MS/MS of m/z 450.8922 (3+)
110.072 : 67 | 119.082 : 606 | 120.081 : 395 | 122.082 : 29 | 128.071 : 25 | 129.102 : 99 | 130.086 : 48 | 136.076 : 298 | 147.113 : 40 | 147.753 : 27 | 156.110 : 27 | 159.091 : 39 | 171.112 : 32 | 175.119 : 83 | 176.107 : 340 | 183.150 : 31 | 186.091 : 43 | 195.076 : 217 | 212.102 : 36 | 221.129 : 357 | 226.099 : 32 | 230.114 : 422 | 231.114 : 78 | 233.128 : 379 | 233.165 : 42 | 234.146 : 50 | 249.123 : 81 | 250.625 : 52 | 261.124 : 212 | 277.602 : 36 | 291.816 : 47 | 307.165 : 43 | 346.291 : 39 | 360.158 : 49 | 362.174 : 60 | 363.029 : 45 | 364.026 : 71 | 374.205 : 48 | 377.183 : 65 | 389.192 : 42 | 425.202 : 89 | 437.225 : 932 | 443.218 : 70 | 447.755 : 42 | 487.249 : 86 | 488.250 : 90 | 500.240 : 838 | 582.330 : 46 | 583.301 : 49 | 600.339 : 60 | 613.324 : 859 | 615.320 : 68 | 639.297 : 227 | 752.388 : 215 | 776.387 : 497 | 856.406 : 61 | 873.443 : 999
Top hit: TQFTPYLGHMR - 99%
Chemical formula: C61H91N17O16S
Calculated mass: 1349.6550 Da
Error: -0.2 ppm
Explained intensity: 70%
Cleavages seen: 8 of 10
Stretches of unproven order: T1-Q2, H9-M10
Marked peaks:
873.443,y7
437.225,y7 2+
613.324,y5
500.240,y4
776.387,y6
230.114,b2
120.081,immonium F
233.128,internal PY-CO
221.129,internal FT-CO
136.076,immonium Y
261.124,internal PY
175.119,y1
249.123,internal FT
231.114,internal FT-H2O
443.218,y3
110.072,immonium H
377.183,b3
856.406,y7-NH3
362.174,internal TPY
250.625,y4 2+
360.158,b3-NH3
374.205,internal PYL
307.165,y5 2+
212.102,b2-H2O
171.112,internal LG

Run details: The sample comes from Homo sapiens. The data were collected using HCD fragmentation.